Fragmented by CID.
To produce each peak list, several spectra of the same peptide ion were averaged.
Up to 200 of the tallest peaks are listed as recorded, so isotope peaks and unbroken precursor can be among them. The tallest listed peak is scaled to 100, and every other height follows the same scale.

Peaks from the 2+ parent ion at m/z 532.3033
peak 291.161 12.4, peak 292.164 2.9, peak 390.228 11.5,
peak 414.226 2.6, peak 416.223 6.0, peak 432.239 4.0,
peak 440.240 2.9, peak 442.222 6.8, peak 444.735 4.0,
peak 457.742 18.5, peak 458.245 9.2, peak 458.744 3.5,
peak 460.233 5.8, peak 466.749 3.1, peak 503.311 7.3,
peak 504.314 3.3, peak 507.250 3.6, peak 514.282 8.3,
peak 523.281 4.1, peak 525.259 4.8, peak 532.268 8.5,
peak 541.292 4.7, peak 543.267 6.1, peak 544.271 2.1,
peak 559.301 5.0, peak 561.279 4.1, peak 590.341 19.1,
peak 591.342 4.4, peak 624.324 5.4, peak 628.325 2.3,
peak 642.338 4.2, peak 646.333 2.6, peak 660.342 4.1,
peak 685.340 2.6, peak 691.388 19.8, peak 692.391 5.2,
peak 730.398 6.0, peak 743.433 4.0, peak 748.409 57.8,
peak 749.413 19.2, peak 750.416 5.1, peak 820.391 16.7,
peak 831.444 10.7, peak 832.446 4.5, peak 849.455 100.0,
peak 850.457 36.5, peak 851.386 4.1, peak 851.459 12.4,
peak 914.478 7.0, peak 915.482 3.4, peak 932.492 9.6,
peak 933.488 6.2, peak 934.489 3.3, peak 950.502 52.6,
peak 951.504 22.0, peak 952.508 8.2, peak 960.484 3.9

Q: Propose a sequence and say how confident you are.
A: ITTGTSLVSGK
Chance of being right: 99%
Next best: none

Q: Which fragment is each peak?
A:
291.161  y_3+
292.164  y_3+ isotope
390.228  y_4+
416.223  y_9-H2O++
466.749  y_10-H2O++
503.311  y_5+
504.314  y_5+ isotope
543.267  b_6-H2O+
544.271  b_6-H2O+ isotope
561.279  b_6+
590.341  y_6+
591.342  y_6+ isotope
691.388  y_7+
692.391  y_7+ isotope
730.398  y_8-H2O+
748.409  y_8+
749.413  y_8+ isotope
750.416  y_8+ 2nd isotope
831.444  y_9-H2O+
832.446  y_9-H2O+ isotope
849.455  y_9+
850.457  y_9+ isotope
851.459  y_9+ 2nd isotope
932.492  y_10-H2O+
933.488  y_10-H2O+ isotope
934.489  y_10-H2O+ 2nd isotope
950.502  y_10+
951.504  y_10+ isotope
952.508  y_10+ 2nd isotope

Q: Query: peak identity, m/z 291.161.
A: That peak, m/z 291.161, is y_3+: the last 3 residues (SGK), charge 1+.

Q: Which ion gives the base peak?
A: What appears at m/z 849.455 is y_9+, namely the last 9 residues (TGTSLVSGK), charge 1+.